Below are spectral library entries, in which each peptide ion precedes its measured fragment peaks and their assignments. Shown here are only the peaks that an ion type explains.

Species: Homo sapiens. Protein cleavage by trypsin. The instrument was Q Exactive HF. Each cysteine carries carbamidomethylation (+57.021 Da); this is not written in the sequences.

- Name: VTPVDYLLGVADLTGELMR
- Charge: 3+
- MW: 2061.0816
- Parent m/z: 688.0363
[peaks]
175.120=48 <y1>
201.124=45 <b2>
312.155=100 <internal PVD>
475.219=60 <internal PVDY>
588.300=30 <internal PVDYL>
605.308=92 <y5>
701.391=29 <internal PVDYLL>
706.358=99 <y6>
819.440=47 <y7>
934.465=73 <y8>
1005.503=73 <y9>
1104.564=27 <y10>
1161.588=24 <y11>
1162.593=26 <y11 13C>
Probability correct: 99%